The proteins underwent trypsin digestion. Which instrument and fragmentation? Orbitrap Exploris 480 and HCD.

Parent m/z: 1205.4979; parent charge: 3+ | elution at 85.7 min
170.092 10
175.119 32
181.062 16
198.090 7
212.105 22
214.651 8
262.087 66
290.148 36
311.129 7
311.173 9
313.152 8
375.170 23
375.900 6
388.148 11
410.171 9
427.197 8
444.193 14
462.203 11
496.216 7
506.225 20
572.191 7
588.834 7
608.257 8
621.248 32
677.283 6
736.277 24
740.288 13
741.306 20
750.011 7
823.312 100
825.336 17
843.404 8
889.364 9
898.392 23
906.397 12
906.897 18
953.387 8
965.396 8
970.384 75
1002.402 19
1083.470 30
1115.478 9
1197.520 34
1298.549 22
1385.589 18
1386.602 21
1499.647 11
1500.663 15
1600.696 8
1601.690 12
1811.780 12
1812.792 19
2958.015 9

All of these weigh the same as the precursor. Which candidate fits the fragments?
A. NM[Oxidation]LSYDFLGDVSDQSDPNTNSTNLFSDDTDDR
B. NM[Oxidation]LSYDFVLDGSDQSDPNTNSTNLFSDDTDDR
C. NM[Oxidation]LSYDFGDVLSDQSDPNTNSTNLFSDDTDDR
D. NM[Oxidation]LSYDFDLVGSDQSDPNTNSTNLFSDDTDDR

Best fit: D
Number of matched b and y ions: 21 for A, 21 for B, 21 for C and 23 for D.

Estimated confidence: 99%
Fragment annotation: 175.119 y1, 198.090 b2-CH4SO, 212.105 internal PN, 262.087 b2, 290.148 y2, 311.129 y5^2, 311.173 b3-CH4SO, 313.152 internal PNT, 375.170 b3, 388.148 y3-NH3, 427.197 internal PNTN, 444.193 b4-H2O, 462.203 b4, 506.225 y4, 621.248 y5, 736.277 y6, 740.288 b6, 741.306 y13-H2O^2, 823.312 y7, 906.397 y16^2, 906.897 y16^2 iso1, 970.384 y8, 1002.402 b8, 1083.470 y9, 1115.478 b9, 1197.520 y10, 1298.549 y11, 1385.589 y12, 1386.602 y12 iso1, 1499.647 y13, 1500.663 y13 iso1, 1600.696 y14, 1601.690 b14, 1811.780 y16, 1812.792 y16 iso1